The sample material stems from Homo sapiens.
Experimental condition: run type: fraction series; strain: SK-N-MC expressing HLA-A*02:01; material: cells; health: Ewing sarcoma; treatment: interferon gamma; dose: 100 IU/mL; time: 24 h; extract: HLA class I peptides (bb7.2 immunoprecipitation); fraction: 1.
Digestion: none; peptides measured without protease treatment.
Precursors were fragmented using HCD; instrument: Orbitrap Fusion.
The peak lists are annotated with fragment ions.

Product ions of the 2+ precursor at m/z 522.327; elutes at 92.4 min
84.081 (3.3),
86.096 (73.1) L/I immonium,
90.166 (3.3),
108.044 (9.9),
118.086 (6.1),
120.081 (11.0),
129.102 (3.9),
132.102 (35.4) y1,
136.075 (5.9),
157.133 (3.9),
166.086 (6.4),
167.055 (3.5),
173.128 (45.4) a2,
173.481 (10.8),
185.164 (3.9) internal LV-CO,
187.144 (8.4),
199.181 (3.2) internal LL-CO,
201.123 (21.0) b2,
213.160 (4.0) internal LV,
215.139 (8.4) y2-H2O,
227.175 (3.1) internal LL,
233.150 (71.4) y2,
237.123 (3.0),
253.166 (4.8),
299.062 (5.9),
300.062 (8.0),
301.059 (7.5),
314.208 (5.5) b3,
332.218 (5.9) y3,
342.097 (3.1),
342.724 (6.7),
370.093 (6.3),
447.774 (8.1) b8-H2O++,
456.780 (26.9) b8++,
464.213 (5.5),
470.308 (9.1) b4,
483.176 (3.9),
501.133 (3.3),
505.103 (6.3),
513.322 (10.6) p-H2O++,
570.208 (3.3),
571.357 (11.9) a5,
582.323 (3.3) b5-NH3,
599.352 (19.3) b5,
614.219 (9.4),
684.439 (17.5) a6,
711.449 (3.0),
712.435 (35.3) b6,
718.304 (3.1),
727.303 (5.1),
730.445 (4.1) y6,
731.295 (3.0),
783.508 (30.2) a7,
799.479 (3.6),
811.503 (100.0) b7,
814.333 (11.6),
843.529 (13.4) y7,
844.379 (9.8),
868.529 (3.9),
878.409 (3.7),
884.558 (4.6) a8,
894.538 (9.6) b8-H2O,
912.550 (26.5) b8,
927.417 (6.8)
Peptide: SLLRELVTL
How sure: 99%
PTMs: none
Molecular formula: C47H86N12O14
Calculated mass: 1042.6386 Da
Share of listed intensity explained: 75%
Backbone bonds with an ion: 7 of 8
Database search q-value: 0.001
From protein: Galactosylgalactosylxylosylprotein 3-beta-glucuronosyltransferase 1 (B3GAT1, Q9P2W7)
Measured neutral mass: 1042.639 Da
Stretches of unproven order: S1-L2